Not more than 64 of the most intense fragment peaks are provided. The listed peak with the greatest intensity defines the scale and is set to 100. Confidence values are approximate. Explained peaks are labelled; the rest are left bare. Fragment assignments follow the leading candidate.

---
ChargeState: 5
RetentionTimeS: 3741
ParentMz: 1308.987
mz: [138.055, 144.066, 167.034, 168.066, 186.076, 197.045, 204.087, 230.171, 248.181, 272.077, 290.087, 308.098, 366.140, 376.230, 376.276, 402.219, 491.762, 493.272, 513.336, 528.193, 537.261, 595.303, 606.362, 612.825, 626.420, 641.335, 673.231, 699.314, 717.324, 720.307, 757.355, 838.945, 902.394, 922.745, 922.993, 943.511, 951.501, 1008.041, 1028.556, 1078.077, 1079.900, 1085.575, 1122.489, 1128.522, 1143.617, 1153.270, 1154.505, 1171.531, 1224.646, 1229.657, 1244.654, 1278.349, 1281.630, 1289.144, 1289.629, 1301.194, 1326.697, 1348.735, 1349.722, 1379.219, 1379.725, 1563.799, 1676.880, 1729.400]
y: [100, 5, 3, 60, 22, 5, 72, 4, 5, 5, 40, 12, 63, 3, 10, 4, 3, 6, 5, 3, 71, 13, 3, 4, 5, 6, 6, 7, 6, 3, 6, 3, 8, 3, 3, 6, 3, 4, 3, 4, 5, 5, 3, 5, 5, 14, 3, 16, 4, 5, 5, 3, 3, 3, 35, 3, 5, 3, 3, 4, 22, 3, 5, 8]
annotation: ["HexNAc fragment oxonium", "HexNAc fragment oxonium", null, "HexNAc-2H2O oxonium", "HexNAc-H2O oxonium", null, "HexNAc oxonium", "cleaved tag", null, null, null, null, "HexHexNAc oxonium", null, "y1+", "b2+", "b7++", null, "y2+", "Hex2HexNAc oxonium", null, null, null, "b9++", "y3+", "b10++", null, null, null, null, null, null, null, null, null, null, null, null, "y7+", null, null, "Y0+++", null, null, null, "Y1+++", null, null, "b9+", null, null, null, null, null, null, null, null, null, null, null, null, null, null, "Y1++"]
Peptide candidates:
1. (tmt)-GDTHTQILEGLQFNLTQTSEADIHK(tmt) with an N-glycan of about 3285 Da, composition not settled, taking the precursor as the M+1 isotope peak - 90%
Precursor neutral mass: 6539.899 Da

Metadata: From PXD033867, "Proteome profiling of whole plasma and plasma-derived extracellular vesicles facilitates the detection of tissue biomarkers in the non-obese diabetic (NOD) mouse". Organism(s): Mus musculus. Plasma depleted of albumin, transferrin and IgG, TMT 10-plex labelled, peptides fractionated by HiRIEF (IPG 3-10), then LC-MS/MS on Q Exactive HF. Sample conditions: strain: NOD; fraction: HiRIEF fraction 02. Protease: trypsin. Setup: Q Exactive HF, HCD.